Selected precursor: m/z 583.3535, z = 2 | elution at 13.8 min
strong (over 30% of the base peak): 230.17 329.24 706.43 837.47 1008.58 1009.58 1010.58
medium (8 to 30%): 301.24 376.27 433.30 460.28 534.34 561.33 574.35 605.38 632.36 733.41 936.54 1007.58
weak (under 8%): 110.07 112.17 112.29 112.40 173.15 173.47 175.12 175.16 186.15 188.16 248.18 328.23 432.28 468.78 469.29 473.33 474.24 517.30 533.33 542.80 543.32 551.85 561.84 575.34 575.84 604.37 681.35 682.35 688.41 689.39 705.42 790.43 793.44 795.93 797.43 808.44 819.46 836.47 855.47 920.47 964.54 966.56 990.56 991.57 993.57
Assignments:
376.27 → y1
433.30 → y2
534.34 → y3
605.38 → y4
706.43 → y5
837.47 → y6
329.24 → b1
460.28 → b2
561.33 → b3
632.36 → b4
733.41 → b5
790.43 → b6
688.41 → y5-H2O
819.46 → y6-H2O
543.32 → b3-H2O
301.24 → a1
432.28 → a2
533.33 → a3
604.37 → a4
574.35 → precursor-H2O^2
230.17 → whole tag
Assignment: [TMT6plex]-VMTATGK[TMT6plex] (0.99)
Calculated mass: 1164.6942 Da
Matched intensity: 53%
Backbone bonds with an ion: 6 of 6
Protein's organism: Chaetomium thermophilum
Observed mass: 1164.692 Da
Order not fixed by the main ion series: none

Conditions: Derived from Thermochaetoides thermophila. The proteins had been digested by trypsin. Fragment spectra were generated by HCD and measured on Q Exactive Plus.